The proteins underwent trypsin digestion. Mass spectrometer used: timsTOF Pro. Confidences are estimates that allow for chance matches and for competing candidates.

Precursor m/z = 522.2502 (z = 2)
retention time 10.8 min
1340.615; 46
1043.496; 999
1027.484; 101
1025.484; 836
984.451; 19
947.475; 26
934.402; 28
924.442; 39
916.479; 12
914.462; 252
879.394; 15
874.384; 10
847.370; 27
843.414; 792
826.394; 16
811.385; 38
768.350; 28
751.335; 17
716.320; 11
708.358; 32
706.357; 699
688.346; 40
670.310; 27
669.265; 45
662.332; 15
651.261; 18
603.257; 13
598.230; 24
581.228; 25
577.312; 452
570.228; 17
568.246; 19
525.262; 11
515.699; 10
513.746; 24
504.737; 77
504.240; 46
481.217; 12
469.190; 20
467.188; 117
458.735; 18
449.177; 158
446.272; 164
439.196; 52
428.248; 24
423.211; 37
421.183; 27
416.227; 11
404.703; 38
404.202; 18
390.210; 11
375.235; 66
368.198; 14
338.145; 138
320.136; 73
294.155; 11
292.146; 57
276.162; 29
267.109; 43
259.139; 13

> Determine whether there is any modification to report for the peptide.
Modifications to report: none.

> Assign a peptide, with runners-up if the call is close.
EAHEMAVTR
Reliability: 99%
Also possible: none close

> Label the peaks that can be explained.
- 259.139: y2-NH3
- 267.109: internal HE
- 320.136: b3-H2O
- 338.145: b3
- 375.235: y3
- 439.196: a4
- 446.272: y4
- 449.177: b4-H2O
- 467.188: b4
- 469.190: internal AHEM
- 577.312: y5
- 598.230: b5
- 651.261: b6-H2O
- 669.265: b6
- 688.346: y6-H2O
- 706.357: y6
- 826.394: y7-NH3
- 843.414: y7
- 1043.496: parent

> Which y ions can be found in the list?
y3, y4, y5, y6 and y7.

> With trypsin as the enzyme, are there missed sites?
It has none.